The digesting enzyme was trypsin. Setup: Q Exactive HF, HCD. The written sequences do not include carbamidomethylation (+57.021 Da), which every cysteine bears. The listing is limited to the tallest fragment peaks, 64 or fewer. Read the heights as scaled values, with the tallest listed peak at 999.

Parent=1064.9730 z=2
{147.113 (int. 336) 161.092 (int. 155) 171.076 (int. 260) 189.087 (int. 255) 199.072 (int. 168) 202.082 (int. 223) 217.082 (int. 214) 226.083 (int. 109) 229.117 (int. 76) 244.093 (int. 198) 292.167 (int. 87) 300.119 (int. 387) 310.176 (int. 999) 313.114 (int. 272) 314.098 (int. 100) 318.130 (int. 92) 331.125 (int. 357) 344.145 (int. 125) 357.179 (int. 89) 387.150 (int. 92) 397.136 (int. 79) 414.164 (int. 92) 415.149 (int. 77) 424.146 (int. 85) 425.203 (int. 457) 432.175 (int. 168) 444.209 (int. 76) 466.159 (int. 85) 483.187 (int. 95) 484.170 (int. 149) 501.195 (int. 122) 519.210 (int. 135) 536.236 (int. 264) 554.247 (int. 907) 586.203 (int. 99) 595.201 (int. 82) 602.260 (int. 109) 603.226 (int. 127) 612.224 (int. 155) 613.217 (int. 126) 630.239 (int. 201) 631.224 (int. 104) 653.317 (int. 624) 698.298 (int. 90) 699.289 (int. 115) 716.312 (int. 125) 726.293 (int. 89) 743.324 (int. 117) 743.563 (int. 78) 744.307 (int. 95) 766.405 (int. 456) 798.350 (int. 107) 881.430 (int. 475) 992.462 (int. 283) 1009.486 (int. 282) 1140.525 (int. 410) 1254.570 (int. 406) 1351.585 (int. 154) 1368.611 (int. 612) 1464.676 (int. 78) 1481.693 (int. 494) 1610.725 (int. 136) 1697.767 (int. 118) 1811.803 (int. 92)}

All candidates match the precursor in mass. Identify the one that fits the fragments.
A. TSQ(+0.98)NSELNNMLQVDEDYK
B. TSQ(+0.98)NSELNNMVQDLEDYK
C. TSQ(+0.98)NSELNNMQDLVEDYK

Choice C (TSQ(+0.98)NSELNNMQDLVEDYK).

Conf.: 0.99
Peak identities:
147.113 y1
161.092 a2
171.076 b2-H2O
189.087 b2
199.072 internal SQ(+0.98)-H2O
202.082 internal NS
217.082 internal SQ(+0.98)
229.117 internal DL
244.093 internal Q(+0.98)N
292.167 y2-H2O
300.119 b3-H2O
310.176 y2
313.114 internal SQ(+0.98)N-H2O
318.130 b3
331.125 internal SQ(+0.98)N
344.145 internal VED
357.179 internal ELN
414.164 b4-H2O
415.149 b4-NH3
425.203 y3
432.175 b4
444.209 internal NSEL
501.195 b5-H2O
519.210 b5
536.236 y4-H2O
554.247 y4
630.239 b6-H2O
631.224 b6-NH3
653.317 y5
743.324 b7-H2O
744.307 b7-NH3
766.405 y6
881.430 y7
992.462 y8-NH3
1009.486 y8
1140.525 y9
1254.570 y10
1351.585 y11-NH3
1368.611 y11
1464.676 y12-NH3
1481.693 y12
1610.725 y13
1697.767 y14
1811.803 y15